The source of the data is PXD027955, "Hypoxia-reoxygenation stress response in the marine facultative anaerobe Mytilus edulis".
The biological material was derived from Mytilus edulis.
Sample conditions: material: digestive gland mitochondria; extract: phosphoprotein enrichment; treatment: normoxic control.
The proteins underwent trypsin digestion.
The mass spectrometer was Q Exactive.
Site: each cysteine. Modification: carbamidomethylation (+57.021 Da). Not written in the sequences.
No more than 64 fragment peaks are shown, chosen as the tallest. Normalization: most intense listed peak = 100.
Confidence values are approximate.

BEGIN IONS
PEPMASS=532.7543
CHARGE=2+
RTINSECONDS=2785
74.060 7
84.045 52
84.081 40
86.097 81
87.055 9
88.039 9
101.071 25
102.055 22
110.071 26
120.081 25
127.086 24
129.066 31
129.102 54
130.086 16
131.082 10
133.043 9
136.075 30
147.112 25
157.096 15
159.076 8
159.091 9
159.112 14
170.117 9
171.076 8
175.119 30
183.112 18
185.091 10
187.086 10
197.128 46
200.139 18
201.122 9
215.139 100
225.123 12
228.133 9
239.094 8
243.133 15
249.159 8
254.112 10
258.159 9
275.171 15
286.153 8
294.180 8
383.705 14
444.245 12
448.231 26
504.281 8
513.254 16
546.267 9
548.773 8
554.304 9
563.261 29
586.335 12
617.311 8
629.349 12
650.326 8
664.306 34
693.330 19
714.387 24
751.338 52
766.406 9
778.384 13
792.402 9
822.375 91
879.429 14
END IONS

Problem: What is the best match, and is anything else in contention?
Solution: EIASTDCLR 99%

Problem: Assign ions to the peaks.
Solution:
m/z 74.060: immonium T
m/z 84.045: immonium E-18
m/z 86.097: immonium L/I
m/z 88.039: immonium D
m/z 102.055: a1
m/z 133.043: immonium C(cam)
m/z 175.119: y1
m/z 215.139: a2
m/z 225.123: b2-18
m/z 243.133: b2
m/z 448.231: y3
m/z 563.261: y4
m/z 664.306: y5
m/z 751.338: y6
m/z 822.375: y7

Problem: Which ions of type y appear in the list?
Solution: y1, y3, y4, y5, y6 and y7.